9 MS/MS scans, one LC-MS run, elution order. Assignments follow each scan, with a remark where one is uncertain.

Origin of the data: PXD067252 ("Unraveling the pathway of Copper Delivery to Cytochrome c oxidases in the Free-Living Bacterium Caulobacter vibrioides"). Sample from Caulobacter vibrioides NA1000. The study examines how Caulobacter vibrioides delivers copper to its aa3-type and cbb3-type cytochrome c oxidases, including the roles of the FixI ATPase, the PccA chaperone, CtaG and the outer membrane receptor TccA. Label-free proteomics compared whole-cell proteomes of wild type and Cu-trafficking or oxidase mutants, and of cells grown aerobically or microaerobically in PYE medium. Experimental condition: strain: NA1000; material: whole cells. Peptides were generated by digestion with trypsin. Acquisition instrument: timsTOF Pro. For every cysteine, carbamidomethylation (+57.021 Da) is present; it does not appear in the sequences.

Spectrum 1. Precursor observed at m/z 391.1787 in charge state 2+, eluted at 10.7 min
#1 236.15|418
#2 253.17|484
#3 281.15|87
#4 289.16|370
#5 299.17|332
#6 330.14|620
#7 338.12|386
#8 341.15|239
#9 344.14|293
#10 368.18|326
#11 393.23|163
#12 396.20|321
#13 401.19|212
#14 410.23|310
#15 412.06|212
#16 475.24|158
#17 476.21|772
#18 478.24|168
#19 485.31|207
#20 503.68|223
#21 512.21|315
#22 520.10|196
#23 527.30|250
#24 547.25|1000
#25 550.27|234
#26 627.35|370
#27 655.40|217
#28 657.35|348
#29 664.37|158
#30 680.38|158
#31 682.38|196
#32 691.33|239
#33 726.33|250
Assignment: AYAEGDR
Conf.: about even
Peak identities: 330.14 -> y3-NH3 | 476.21 -> y4 | 547.25 -> y5

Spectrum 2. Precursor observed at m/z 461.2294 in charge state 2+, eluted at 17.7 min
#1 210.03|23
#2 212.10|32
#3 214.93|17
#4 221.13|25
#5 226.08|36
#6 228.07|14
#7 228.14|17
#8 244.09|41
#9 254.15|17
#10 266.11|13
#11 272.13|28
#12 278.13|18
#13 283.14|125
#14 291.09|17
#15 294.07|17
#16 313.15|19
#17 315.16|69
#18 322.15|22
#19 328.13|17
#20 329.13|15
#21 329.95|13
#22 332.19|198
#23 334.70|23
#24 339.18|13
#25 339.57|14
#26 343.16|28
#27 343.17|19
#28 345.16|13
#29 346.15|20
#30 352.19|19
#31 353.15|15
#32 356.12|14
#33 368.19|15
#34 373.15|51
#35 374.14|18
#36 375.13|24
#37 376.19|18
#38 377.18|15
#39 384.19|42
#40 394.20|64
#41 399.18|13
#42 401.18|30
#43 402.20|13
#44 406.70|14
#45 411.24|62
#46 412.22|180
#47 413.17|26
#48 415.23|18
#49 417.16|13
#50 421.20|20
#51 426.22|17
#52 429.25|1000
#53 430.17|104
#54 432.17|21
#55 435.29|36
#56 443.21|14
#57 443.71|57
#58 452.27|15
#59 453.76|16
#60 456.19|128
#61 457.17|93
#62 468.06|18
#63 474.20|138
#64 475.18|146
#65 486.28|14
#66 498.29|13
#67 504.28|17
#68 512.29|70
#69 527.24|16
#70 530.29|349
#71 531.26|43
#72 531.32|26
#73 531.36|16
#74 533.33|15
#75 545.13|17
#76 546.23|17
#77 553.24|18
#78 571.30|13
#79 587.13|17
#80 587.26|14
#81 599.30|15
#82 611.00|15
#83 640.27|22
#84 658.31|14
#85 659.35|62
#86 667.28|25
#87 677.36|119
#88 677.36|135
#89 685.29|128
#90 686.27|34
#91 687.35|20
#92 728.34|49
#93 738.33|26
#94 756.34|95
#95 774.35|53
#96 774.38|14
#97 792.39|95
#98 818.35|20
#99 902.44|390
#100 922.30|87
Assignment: no confident match

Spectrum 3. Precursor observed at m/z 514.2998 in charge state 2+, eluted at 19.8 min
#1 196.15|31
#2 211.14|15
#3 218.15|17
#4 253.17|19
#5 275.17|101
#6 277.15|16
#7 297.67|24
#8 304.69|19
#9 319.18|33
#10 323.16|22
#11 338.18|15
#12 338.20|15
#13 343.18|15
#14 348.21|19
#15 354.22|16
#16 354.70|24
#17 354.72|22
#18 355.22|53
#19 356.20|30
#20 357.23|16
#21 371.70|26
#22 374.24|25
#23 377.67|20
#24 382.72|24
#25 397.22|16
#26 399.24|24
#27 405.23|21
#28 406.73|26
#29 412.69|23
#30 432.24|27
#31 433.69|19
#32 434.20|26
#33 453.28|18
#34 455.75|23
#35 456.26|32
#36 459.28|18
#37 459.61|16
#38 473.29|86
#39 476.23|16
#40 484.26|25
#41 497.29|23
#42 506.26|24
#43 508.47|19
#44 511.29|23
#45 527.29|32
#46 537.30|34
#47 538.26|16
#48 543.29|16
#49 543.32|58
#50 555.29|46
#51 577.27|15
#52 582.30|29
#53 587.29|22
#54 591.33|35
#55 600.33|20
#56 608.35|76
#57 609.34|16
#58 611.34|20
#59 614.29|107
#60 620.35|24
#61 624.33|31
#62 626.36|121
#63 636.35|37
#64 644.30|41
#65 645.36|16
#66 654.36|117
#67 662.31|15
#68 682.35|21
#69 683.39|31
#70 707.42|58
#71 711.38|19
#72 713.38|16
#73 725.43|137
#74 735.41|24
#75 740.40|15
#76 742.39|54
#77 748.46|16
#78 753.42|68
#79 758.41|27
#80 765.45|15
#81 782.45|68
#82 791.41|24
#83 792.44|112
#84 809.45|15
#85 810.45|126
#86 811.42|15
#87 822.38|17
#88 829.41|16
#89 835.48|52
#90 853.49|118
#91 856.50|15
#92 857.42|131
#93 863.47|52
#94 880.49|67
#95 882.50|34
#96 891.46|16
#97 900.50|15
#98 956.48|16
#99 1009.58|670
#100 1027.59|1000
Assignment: unassigned

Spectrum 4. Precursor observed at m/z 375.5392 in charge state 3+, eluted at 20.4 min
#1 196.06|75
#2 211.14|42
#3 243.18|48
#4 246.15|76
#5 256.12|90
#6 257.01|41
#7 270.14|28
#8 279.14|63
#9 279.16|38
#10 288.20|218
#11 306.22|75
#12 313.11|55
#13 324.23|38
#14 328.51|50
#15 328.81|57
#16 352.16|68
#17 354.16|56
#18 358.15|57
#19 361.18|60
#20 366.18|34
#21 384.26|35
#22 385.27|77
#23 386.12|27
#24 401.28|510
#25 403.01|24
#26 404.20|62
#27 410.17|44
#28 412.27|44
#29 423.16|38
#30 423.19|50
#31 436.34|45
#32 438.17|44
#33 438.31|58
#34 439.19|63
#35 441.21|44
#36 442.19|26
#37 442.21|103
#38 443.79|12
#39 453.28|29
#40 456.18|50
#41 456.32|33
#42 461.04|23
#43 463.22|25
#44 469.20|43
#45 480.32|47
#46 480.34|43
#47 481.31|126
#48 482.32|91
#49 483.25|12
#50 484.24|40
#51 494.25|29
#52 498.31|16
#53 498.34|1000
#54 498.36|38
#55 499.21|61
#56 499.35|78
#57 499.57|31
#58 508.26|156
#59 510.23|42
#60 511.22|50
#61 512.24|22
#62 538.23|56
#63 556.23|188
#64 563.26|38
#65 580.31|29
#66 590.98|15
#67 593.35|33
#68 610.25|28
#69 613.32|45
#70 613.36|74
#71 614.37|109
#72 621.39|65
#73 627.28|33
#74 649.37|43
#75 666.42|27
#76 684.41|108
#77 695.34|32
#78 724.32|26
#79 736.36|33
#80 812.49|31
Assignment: unassigned

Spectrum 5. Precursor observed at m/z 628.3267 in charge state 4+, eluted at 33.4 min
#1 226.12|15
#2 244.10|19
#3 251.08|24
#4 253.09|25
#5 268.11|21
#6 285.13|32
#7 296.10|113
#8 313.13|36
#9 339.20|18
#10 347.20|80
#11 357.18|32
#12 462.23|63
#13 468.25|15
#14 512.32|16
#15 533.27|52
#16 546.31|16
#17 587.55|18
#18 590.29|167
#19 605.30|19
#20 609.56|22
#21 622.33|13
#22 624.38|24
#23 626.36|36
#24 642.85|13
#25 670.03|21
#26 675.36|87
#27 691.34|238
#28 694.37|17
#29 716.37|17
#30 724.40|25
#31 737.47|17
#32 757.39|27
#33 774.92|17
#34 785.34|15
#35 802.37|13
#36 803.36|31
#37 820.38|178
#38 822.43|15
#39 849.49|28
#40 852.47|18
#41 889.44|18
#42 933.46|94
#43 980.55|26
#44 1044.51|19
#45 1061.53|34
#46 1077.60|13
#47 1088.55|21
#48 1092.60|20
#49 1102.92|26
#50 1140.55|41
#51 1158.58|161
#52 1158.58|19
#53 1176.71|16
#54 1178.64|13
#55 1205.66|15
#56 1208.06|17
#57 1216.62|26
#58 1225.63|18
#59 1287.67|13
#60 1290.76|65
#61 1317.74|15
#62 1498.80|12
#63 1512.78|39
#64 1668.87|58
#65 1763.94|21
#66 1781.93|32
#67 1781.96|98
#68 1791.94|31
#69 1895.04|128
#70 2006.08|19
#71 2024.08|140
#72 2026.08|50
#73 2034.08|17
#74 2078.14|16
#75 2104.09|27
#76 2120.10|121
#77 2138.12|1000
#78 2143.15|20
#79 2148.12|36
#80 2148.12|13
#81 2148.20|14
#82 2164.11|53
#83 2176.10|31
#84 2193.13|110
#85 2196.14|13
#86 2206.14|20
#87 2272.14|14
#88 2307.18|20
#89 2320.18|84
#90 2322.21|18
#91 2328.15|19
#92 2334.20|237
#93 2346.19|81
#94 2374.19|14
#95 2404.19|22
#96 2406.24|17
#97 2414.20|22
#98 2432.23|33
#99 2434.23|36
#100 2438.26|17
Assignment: not identified

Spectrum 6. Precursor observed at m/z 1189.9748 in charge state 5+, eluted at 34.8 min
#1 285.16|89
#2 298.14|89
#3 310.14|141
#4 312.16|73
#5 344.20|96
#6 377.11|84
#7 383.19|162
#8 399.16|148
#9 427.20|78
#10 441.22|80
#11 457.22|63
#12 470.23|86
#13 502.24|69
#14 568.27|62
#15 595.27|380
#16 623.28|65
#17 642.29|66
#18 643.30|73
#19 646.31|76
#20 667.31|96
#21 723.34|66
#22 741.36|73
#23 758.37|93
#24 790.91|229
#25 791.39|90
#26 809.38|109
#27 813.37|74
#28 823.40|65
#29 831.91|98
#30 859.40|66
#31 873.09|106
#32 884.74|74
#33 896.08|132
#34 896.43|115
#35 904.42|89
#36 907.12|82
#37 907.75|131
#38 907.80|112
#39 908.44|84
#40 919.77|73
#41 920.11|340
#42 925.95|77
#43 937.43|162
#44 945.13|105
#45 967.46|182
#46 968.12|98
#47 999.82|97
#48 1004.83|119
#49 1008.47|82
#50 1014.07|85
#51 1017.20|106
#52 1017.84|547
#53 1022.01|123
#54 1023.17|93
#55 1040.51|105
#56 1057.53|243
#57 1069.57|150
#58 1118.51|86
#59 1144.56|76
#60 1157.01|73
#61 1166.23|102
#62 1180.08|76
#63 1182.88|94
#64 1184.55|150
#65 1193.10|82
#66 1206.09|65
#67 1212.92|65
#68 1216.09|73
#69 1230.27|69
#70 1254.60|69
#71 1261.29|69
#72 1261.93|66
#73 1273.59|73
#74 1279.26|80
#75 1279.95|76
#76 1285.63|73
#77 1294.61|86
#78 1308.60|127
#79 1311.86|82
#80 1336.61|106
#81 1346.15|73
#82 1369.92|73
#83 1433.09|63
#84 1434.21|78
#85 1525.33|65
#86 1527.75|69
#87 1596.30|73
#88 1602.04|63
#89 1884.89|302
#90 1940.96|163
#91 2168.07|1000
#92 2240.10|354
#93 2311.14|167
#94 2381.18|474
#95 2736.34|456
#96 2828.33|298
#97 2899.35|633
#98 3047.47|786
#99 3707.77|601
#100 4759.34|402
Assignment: unknown

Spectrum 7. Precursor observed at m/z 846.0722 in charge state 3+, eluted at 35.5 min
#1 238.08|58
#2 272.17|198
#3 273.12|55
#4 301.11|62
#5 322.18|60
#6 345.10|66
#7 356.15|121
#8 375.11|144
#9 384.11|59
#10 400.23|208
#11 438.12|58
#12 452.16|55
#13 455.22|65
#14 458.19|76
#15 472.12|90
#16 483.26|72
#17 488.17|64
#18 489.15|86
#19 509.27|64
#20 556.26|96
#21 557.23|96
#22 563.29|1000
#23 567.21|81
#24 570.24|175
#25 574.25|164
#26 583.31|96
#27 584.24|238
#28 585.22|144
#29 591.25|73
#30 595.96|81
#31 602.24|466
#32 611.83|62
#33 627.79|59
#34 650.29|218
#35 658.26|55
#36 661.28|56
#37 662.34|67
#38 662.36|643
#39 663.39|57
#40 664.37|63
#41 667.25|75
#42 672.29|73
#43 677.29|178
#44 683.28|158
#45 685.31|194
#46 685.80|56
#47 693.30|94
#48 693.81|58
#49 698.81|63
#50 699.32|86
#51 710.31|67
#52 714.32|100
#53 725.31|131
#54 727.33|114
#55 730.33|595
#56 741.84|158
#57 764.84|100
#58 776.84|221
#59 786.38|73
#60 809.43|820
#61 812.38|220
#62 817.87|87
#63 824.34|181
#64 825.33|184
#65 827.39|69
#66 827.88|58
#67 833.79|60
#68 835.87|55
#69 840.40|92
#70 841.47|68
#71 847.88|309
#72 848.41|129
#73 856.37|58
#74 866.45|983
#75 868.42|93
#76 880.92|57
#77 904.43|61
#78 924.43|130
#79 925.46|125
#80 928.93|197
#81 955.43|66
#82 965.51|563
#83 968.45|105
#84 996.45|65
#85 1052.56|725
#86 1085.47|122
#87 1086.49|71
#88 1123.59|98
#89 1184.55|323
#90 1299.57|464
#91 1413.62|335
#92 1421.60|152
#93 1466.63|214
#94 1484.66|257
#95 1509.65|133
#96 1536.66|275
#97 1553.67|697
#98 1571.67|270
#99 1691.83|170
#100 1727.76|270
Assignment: no peptide assigned
Some peaks fit a peptide that may have been co-isolated: SGNDNLKPEEVDNASVGFVYQPR (3+), giving 272.17 -> y2 | 400.23 -> y3 | 488.17 -> b5 | 563.29 -> y4 | 662.36 -> y5 | 809.43 -> y6 | 866.45 -> y7 | 1052.56 -> y9 | 1123.59 -> y10

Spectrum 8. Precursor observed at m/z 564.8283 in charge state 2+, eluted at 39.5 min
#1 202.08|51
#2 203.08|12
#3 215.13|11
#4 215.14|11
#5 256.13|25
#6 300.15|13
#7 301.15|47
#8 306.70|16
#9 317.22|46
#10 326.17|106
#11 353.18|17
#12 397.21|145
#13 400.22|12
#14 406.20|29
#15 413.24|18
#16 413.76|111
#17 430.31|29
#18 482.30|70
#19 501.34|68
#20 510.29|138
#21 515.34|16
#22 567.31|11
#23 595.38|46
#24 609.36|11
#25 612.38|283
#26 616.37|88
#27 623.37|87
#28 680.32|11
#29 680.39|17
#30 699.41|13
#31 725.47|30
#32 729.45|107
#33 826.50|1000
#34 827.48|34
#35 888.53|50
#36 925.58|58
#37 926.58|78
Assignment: not identified
Some peaks fit a peptide that may have been co-isolated: SNVPLDAILGK (2+), giving 202.08 -> b2 | 301.15 -> b3 | 317.22 -> y3 | 501.34 -> y5 | 616.37 -> y6 | 729.45 -> y7 | 826.50 -> y8 | 925.58 -> y9

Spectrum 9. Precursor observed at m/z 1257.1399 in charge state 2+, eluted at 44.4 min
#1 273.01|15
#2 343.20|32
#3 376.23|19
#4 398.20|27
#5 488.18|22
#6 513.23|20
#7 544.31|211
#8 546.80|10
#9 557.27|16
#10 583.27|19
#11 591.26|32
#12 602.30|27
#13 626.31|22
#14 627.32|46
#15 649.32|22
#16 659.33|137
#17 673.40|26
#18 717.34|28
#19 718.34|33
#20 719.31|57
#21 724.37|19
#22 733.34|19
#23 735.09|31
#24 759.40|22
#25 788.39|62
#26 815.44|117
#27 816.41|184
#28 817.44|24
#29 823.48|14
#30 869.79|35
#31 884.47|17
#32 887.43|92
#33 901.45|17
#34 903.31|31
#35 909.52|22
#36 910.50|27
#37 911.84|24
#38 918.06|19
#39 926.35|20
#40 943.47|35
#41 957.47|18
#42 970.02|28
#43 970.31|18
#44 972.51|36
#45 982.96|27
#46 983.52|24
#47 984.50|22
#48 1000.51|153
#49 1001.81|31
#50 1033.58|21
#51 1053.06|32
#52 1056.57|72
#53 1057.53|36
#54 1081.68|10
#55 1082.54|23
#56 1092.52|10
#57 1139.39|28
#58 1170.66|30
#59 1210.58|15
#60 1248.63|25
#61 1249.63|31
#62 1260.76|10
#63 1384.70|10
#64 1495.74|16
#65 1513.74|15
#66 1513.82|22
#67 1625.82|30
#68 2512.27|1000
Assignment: none found